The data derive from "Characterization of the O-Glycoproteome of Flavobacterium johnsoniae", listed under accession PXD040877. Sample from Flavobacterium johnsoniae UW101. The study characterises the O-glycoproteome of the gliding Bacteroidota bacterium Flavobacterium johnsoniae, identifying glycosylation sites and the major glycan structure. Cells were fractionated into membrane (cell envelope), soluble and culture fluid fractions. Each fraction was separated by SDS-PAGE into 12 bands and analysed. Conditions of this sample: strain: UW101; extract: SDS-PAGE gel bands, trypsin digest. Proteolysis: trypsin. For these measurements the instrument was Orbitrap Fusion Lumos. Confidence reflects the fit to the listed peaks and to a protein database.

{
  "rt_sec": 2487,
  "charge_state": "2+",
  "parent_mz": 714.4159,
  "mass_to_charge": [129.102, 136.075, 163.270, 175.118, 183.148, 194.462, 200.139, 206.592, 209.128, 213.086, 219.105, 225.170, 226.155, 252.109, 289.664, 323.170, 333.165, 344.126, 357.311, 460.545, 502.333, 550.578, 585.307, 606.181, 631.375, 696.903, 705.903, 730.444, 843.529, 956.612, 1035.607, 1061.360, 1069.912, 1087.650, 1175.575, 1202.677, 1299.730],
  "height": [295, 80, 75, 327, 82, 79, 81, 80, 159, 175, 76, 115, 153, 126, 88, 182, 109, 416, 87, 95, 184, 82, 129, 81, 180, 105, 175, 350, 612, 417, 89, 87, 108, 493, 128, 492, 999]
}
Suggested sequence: KPDMILVETIIR
Match confidence: 99%
Modified residues: none
Chemical formula: C64H114N16O18S
Cleavages seen: 9 of 11
Measured neutral mass: 1426.817 Da
Residues whose order the peaks leave open: T9-I11
Assignments: y1 175.118, b2-NH3 209.128, internal PD 213.086, b2 226.155, b3-H2O 323.170, internal PDM 344.126, y4 502.333, b5 585.307, y5 631.375, precursor-NH3^2+ 705.903, y6 730.444, y7 843.529, y8 956.612, y9 1087.650, y10 1202.677, y11 1299.730